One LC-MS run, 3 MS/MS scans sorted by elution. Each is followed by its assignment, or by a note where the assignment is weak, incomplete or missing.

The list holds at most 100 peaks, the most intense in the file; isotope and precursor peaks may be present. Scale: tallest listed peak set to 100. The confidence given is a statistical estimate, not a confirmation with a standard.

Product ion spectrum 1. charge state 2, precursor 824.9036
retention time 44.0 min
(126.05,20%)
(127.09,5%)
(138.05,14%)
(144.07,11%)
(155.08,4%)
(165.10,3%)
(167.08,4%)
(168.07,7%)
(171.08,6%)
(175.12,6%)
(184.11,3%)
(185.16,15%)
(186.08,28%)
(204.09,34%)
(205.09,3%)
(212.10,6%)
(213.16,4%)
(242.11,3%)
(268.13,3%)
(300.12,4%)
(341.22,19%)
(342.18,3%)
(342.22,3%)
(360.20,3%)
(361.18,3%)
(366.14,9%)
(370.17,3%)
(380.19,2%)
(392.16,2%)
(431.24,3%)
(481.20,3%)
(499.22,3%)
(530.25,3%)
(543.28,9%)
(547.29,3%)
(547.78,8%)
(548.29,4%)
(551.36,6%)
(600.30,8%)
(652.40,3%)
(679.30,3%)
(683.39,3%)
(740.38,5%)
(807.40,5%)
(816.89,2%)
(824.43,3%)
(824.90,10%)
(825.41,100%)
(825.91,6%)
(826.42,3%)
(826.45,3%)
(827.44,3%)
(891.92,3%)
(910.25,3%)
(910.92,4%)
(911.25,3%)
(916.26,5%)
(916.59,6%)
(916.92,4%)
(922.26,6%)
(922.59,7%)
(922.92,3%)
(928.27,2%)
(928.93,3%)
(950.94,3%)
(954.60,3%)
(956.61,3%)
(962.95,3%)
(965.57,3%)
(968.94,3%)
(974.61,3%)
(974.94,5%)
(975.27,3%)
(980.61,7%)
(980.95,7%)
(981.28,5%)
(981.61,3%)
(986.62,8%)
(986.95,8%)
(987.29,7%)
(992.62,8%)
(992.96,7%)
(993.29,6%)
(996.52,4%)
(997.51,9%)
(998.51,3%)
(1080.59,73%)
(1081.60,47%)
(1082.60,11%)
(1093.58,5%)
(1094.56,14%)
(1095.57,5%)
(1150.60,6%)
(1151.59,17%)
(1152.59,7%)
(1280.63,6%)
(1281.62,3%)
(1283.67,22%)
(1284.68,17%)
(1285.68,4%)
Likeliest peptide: DEAIT(O-HexNAc2Hex1)PLPPK (confidence 90%)
Monoisotopic mass: 1647.7978 Da
Species: Homo sapiens
Ions assigned: {"138.05": "oxonium HexNAc fragment", "144.07": "oxonium HexNAc fragment", "168.07": "oxonium HexNAc-2H2O", "186.08": "oxonium HexNAc-H2O", "204.09": "oxonium HexNAc", "205.09": "oxonium HexNAc 13C", "341.22": "y3", "342.22": "y3 13C", "366.14": "oxonium HexHexNAc", "530.25": "b5", "551.36": "y5", "652.40": "y6", "740.38": "b7", "824.90": "precursor(2+)", "965.57": "y9", "1080.59": "Y0", "1081.60": "Y0 13C", "1082.60": "Y0 13C2", "1283.67": "Y1", "1284.68": "Y1 13C", "1285.68": "Y1 13C2"}

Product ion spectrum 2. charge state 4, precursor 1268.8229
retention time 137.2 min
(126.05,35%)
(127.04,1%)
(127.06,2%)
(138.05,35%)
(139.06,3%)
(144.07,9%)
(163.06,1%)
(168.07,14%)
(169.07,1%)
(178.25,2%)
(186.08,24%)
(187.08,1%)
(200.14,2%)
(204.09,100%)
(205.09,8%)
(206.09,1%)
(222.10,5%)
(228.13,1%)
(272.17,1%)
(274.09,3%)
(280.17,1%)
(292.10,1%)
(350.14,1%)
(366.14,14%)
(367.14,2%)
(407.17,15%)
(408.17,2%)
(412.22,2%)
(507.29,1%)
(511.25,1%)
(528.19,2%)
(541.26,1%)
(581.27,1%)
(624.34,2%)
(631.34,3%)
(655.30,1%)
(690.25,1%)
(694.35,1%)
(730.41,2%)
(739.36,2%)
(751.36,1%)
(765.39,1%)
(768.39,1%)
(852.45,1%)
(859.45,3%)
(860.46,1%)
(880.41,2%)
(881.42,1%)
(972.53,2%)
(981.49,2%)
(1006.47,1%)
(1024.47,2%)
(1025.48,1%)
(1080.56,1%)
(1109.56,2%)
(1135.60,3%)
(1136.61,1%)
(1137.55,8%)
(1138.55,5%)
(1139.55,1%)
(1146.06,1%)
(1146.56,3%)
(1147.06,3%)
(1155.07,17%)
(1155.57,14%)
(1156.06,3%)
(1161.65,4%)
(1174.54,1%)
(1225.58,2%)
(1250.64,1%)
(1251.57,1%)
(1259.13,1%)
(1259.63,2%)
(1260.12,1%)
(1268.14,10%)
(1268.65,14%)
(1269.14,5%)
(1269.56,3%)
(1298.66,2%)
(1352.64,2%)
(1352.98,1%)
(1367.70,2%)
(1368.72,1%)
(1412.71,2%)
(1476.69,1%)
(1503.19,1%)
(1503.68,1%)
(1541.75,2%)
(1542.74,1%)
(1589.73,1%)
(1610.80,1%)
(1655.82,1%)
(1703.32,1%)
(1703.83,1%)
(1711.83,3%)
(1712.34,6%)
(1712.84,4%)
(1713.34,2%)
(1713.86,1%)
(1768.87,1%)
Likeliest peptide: not identified

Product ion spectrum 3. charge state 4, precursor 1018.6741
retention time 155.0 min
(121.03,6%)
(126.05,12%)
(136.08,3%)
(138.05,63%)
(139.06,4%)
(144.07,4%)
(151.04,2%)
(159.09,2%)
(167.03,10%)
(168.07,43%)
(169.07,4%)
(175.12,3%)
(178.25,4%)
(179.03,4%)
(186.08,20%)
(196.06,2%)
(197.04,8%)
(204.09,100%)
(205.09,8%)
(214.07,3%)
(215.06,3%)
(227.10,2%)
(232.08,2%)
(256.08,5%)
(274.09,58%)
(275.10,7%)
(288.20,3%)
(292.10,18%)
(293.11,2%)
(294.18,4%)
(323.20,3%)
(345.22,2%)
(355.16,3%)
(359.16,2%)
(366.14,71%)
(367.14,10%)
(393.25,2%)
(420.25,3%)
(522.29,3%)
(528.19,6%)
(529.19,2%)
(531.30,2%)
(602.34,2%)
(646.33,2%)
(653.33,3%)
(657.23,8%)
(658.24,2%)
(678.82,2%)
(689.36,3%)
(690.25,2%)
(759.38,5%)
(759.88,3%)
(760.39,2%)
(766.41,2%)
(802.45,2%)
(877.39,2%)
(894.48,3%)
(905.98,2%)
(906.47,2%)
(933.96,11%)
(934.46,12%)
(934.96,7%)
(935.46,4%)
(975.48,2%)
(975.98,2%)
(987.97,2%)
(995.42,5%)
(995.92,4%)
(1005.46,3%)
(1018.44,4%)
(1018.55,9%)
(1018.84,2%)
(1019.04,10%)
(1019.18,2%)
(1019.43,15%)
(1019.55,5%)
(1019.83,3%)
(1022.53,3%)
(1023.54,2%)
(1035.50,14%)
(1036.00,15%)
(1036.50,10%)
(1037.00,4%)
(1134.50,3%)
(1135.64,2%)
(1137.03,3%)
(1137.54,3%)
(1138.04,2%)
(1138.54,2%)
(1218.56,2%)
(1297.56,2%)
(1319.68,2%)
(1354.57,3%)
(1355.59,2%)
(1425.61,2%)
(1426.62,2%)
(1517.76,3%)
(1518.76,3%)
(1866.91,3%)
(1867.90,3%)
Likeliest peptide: LGAC(cam)N(HexNAc4Hex5NeuAc2)DTLQQLMEVFK (confidence 90%)
Monoisotopic mass: 4070.6740 Da
Species: Homo sapiens
Ions assigned: {"138.05": "oxonium HexNAc fragment", "139.06": "oxonium HexNAc fragment 13C", "144.07": "oxonium HexNAc fragment", "168.07": "oxonium HexNAc-2H2O", "169.07": "oxonium HexNAc-2H2O 13C", "186.08": "oxonium HexNAc-H2O", "204.09": "oxonium HexNAc", "205.09": "oxonium HexNAc 13C", "274.09": "oxonium NeuAc-H2O", "275.10": "oxonium NeuAc-H2O 13C", "292.10": "oxonium NeuAc", "293.11": "oxonium NeuAc 13C", "294.18": "y2", "366.14": "oxonium HexHexNAc", "367.14": "oxonium HexHexNAc 13C", "393.25": "y3", "522.29": "y4", "528.19": "oxonium Hex2HexNAc", "529.19": "oxonium Hex2HexNAc 13C", "653.33": "y5", "657.23": "oxonium HexHexNAcNeuAc", "658.24": "oxonium HexHexNAcNeuAc 13C", "766.41": "y6", "894.48": "y7", "933.96": "Y0(2+)", "934.46": "Y0(2+) 13C", "934.96": "Y0(2+) 13C2", "935.46": "Y0(2+) 13C3", "1022.53": "y8", "1023.54": "y8 13C", "1035.50": "Y1(2+)", "1036.00": "Y1(2+) 13C", "1036.50": "Y1(2+) 13C2", "1037.00": "Y1(2+) 13C3", "1135.64": "y9", "1137.03": "Y2(2+)", "1137.54": "Y2(2+) 13C", "1138.04": "Y2(2+) 13C2", "1138.54": "Y2(2+) 13C3", "1866.91": "Y0", "1867.90": "Y0 13C"}

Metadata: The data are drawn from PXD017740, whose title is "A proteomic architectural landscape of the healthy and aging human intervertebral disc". This one is from Homo sapiens. Spatial proteomics of human lumbar intervertebral discs from a young and an aged cadaver, sampling 11 locations (outer and inner annulus fibrosus, nucleus pulposus and transition zone) across three disc levels to build a reference proteome and describe age-related changes. Recorded for this sample: material: intervertebral disc; extract: 4M guanidine hydrochloride extract, tryptic peptides; fraction: high pH reversed-phase fraction 2. Enzyme: trypsin. Acquisition: HCD on Orbitrap Fusion Lumos.